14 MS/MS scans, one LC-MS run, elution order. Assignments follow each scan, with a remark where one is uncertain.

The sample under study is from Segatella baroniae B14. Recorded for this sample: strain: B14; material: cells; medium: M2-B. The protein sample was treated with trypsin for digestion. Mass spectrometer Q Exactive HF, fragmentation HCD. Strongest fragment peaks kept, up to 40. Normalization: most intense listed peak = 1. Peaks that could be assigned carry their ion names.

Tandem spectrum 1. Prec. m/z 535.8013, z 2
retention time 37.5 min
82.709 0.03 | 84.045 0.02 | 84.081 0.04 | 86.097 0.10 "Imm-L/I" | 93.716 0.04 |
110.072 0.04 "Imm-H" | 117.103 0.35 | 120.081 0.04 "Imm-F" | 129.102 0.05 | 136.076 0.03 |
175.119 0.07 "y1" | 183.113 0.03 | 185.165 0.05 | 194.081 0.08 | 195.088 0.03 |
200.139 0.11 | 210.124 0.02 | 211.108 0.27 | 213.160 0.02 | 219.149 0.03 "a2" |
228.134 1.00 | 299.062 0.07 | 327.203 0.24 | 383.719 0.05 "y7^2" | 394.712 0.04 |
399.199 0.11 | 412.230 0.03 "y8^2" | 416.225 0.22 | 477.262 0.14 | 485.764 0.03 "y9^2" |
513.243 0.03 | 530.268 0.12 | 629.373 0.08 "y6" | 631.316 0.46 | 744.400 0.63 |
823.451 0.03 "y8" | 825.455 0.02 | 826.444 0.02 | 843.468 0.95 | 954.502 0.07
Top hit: VFGHGAVINR picked at isotope +1 (leaning, 80%)

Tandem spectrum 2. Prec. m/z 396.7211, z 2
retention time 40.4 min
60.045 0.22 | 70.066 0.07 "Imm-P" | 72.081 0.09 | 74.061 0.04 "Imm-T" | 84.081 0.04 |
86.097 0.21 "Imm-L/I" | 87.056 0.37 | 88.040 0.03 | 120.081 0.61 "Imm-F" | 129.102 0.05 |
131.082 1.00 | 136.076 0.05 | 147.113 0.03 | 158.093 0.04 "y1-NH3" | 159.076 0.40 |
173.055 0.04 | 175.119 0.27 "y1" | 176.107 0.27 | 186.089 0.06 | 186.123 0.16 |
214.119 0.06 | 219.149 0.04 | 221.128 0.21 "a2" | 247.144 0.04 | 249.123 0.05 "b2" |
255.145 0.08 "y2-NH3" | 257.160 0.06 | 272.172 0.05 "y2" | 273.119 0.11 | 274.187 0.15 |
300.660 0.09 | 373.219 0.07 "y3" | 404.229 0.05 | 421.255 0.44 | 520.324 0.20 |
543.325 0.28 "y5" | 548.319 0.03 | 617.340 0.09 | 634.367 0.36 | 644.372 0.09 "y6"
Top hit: FTGITPR picked at isotope +1 (fairly confident, 90%)
Mods: none; Intensity explained: 31%; From protein: Putative response regulator (PBR_0118, D8DXT5); Location: 123-129; Stretches of unproven order: G3-I4

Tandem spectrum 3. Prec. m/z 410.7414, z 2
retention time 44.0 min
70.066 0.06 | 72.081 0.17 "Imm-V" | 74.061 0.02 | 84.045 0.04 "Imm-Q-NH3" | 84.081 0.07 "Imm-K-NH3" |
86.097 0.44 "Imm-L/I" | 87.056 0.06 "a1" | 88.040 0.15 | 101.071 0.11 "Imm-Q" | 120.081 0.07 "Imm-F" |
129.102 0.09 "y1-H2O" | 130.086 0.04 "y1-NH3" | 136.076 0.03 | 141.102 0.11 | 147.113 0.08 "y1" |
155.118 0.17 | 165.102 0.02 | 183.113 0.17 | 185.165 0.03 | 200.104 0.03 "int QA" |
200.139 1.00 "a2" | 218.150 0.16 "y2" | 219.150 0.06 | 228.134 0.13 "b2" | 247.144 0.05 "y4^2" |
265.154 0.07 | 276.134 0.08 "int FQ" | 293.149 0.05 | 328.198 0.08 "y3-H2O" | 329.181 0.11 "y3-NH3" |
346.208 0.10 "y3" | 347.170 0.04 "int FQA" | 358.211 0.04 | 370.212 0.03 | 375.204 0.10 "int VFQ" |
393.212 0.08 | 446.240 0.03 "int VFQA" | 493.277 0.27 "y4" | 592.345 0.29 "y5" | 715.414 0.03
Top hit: NIVFQAK picked at isotope +1 (confident, 99%)
Mods: none; Intensity explained: 76%; From protein: Protein FixA (etfB, D8DYC5); Location: 257-263; Stretches of unproven order: N1-I2

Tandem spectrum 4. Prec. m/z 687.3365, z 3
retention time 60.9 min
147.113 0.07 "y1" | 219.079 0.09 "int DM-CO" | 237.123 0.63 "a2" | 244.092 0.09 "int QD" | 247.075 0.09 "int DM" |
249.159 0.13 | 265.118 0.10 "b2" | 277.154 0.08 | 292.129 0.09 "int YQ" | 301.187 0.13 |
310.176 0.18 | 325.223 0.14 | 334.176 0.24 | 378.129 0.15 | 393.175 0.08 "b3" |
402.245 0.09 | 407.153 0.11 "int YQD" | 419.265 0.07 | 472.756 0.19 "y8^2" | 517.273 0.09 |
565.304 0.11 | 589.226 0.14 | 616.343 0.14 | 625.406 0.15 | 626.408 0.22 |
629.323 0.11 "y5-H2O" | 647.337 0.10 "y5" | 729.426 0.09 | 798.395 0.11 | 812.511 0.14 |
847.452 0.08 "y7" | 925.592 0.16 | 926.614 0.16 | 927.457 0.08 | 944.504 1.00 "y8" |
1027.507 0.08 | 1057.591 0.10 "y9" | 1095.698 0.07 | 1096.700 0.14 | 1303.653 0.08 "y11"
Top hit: TYQAYQDMIPSLKENEK picked at isotope +2 (confident, 98%)
Mods: none; Intensity explained: 49%; From protein: Uncharacterized protein (PBR_1729, D8DW08); Location: 120-136; Stretches of unproven order: T1-Y2, A4-Q6, D7-M8, S11-L12, K13-E16

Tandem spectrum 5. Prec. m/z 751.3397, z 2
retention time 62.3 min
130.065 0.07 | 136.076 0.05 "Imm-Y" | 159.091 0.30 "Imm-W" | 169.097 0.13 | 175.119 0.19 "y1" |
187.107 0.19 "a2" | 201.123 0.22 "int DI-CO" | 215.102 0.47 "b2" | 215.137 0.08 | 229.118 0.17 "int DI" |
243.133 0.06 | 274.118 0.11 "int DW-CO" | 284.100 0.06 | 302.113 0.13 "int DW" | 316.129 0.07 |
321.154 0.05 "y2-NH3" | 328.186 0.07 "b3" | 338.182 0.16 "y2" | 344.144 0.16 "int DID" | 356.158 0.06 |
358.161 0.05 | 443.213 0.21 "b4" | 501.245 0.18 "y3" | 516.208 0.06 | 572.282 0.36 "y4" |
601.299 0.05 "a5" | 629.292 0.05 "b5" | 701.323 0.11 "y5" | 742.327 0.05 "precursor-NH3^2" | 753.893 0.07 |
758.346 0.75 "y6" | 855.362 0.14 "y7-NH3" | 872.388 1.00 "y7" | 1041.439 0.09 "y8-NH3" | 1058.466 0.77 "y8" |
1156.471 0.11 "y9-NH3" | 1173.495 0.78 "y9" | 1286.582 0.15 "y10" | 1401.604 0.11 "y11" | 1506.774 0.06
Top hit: VDIDWNGEAYYR picked at isotope +1 (confident, 99%)
Mods: none; Intensity explained: 90%; From protein: Outer membrane protein beta-barrel domain-containing protein (PBR_0800, D8E0H5); Location: 365-376; Stretches of unproven order: none

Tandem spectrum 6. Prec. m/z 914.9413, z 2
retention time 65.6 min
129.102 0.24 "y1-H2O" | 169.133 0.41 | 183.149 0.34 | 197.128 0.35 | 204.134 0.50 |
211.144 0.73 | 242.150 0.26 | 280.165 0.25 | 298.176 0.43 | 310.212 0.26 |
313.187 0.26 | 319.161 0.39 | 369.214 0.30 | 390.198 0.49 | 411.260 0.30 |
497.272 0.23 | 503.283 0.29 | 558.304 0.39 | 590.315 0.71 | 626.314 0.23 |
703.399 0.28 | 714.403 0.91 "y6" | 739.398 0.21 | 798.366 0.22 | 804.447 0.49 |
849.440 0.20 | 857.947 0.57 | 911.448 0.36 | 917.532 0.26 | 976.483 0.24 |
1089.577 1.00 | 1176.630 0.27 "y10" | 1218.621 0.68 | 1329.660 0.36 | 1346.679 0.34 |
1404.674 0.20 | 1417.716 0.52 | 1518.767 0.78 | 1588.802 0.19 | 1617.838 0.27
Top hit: EASNSYYN(+0.98)AIPEIVEK picked at isotope +1 (tentative, 45%); else EASN(+0.98)SYYNAIPEIVEK picked at isotope +1 (doubtful, 5%); else EASNSYYNAIPEIVEK picked at isotope +2 (doubtful, 5%)
Deamidation and a 13C precursor both add about 1 Da.

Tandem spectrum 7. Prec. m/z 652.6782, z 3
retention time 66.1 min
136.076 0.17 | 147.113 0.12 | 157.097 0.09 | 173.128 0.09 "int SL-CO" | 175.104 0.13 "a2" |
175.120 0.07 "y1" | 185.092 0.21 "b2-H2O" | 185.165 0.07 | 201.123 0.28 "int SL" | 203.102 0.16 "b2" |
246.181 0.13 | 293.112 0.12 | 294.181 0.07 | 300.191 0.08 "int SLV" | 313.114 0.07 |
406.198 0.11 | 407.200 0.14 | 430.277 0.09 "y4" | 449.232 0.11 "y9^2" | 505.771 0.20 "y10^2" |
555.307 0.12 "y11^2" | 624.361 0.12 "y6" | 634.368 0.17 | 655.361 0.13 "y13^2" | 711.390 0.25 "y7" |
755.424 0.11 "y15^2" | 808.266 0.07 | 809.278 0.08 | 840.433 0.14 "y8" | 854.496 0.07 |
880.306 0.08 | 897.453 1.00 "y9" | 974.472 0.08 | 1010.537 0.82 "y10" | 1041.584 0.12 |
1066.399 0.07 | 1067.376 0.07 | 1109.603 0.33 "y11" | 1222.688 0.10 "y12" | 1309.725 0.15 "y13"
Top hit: TTENSLSLVLGESGHAIAR picked at isotope +1 (confident, 98%)
Mods: none; Intensity explained: 71%; From protein: Multidrug resistance protein, FusA/NodT family (PBR_1678, D8DVS0); Location: 243-261; Stretches of unproven order: E3-N4, S5-L6, G14-H15, A16-A18

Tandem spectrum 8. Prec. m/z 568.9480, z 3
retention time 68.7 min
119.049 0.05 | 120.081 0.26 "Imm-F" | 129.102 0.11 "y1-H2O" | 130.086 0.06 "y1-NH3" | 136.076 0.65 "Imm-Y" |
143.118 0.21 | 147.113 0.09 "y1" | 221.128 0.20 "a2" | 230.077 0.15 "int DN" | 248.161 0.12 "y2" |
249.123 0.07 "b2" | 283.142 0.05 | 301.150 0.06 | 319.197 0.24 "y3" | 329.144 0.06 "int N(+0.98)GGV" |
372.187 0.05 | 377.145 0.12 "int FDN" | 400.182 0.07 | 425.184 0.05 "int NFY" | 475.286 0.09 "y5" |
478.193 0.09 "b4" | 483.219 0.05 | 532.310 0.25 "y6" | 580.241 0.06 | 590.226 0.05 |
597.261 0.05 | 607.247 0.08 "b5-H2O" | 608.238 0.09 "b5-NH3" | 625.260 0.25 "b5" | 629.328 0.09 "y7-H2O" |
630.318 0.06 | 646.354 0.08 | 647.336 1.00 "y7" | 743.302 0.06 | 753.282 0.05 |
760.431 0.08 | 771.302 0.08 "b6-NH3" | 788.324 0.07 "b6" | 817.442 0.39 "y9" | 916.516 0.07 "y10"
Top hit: TFDNFYVGIN(+0.98)GGVATK picked at isotope +1 (fairly confident, 90%)
Mods: deamidation on N10; Intensity explained: 82%; From protein: Putative immunoreactive 43 kDa antigen PG32 (PBR_2501, D8DZE1); Location: 27-42; Stretches of unproven order: T1-F2, D3-N4, G8-I9, G12-V13

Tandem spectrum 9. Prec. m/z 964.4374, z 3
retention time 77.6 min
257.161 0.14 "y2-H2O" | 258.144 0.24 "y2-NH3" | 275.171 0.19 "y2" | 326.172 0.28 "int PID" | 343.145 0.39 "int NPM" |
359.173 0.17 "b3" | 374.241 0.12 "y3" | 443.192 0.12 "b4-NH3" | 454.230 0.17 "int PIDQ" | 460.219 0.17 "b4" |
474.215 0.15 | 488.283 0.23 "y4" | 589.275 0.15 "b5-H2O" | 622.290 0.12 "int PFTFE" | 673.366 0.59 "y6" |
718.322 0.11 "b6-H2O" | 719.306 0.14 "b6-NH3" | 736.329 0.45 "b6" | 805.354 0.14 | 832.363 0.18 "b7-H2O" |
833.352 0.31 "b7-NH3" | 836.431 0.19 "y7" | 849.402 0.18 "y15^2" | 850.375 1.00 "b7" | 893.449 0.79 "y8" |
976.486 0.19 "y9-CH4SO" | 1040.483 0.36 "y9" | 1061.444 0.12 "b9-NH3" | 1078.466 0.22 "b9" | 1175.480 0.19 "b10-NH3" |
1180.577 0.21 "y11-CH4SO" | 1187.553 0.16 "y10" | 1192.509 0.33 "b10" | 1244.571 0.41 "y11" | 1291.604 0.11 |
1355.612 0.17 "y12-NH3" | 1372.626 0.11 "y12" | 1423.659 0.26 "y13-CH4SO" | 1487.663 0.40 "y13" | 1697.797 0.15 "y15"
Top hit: NPFTFENPMNPIDQGFM(+15.99)GYGQNVQK picked at isotope +2 (confident, 99%)
Mods: oxidation on M17; Intensity explained: 96%; From protein: OprO/OprP family protein (PBR_2217, D8DWY9); Location: 113-137; Stretches of unproven order: N1-F3, F5-E6, P8-M9, P11-I12, G20-Q21, Q24-K25

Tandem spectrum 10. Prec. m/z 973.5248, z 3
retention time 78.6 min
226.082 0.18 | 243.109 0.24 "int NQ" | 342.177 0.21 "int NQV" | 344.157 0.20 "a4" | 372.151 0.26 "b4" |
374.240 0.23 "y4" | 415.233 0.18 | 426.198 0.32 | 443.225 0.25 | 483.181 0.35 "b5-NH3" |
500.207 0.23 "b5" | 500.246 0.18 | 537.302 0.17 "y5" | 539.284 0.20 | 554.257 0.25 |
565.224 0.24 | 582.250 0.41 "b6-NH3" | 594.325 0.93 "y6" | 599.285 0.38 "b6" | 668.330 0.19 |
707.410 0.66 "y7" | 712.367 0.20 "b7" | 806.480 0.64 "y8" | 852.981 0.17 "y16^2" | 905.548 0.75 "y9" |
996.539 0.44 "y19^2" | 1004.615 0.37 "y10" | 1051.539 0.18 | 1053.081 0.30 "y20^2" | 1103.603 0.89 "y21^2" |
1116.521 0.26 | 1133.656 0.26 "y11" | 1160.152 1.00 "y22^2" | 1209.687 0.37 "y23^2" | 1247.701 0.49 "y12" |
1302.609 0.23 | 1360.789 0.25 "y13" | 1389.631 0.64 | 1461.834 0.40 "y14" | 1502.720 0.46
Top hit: AGENQVITLTADDKTLNEVVVIGYGAVK picked at isotope +1 (confident, 99%)
Mods: none; Intensity explained: 74%; From protein: Outer membrane protein (PBR_0332, D8DXY3); Location: 89-116; Stretches of unproven order: A1-N4, T10-D12, D13-K14, G25-K28

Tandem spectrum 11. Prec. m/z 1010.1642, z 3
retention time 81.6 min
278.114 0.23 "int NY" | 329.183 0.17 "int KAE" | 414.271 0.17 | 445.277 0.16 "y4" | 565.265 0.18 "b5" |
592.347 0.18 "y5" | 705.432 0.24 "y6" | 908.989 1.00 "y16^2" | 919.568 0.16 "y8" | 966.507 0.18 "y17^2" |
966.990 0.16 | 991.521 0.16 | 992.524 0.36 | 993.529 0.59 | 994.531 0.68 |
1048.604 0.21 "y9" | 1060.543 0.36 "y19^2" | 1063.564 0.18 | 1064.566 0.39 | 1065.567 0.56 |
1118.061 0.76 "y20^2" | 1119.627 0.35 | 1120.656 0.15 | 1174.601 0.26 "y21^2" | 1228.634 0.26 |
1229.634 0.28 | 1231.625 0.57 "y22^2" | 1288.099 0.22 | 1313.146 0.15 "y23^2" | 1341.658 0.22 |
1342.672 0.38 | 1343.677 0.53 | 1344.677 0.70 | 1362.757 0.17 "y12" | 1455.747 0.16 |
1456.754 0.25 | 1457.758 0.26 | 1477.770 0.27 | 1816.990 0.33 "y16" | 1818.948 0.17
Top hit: VSTNYNIDSTDPLEDDKAETILFNALK picked at isotope +2 (fairly confident, 95%)
Mods: none; Intensity explained: 42%; From protein: Multifunctional fusion protein (secD, D8DT26); Location: 761-787; Stretches of unproven order: V1-N4, S9-T10, P12-D15, D16-A18, T20-I21, N24-K27

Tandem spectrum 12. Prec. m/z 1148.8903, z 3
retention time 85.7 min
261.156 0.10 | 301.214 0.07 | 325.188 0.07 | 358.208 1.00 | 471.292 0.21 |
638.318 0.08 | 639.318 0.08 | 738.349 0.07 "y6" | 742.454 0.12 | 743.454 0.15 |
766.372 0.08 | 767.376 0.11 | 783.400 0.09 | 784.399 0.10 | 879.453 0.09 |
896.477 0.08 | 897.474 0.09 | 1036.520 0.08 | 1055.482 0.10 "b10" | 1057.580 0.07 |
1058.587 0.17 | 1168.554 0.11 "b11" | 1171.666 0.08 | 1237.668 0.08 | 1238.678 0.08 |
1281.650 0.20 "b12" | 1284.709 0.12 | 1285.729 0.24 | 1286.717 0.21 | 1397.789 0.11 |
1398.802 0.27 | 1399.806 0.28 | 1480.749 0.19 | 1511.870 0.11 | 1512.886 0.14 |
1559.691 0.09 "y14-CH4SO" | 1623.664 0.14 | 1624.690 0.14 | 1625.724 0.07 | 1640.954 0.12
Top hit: LHPDYEASAAIIPNLLTPEEMDNAVTM(+15.99)LSDR picked at isotope +2 (doubtful, 30%); else LHPDYEASAAIIPNLLTPEEMDN(+0.98)AVTM(+15.99)LSDR picked at isotope +1 (doubtful, 20%)
Deamidation and a 13C precursor both add about 1 Da.

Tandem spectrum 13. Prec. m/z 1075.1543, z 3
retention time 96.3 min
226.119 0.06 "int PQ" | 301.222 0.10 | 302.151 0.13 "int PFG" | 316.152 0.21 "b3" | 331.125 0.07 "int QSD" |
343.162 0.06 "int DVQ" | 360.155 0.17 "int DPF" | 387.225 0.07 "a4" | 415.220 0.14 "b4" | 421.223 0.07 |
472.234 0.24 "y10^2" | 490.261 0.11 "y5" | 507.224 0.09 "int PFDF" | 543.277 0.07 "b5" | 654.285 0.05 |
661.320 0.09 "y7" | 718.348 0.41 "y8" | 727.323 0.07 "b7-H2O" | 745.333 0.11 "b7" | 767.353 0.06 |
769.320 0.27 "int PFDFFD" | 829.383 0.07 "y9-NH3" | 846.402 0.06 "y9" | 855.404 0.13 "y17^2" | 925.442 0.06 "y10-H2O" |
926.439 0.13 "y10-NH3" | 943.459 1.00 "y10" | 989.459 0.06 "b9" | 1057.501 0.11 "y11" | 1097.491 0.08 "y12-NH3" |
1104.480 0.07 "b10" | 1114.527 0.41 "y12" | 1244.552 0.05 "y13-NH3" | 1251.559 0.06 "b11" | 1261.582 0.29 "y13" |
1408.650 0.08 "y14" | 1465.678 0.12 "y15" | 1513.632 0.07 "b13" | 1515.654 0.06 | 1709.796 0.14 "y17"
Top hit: TVDVQSDPFDFFDPFGFFGNPQGGNGGTQK picked at isotope +1 (confident, 99%)
Mods: none; Intensity explained: 94%; From protein: Probable periplasmic serine endoprotease DegP-like (htrA, D8DWJ3); Location: 68-97; Stretches of unproven order: T1-D3, S6-D7, P8-F9, F12-D13, P14-F15, G24-N25, G26-K30

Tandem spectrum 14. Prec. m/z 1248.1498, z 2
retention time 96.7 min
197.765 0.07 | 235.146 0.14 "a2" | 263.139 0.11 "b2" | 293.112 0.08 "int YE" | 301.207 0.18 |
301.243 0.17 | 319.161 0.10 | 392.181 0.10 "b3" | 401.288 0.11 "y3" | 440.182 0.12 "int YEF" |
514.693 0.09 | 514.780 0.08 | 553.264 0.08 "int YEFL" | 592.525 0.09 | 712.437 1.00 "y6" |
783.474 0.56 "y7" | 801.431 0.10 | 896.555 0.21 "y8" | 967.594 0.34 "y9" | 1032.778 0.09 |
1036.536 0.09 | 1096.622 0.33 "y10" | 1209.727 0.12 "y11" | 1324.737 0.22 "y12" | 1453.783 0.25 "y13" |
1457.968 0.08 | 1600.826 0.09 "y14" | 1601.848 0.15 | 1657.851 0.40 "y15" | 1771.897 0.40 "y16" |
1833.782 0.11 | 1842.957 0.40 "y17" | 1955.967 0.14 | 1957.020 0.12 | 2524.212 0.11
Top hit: VYEFLANGFEDIEALAPVDILR picked at isotope +1 (confident, 99%)
Mods: none; Intensity explained: 74%; From protein: ThiJ/PfpI family protein (thiJ, D8DTD7); Location: 4-25; Stretches of unproven order: V1-Y2, F4-L5, P17-D19, I20-R22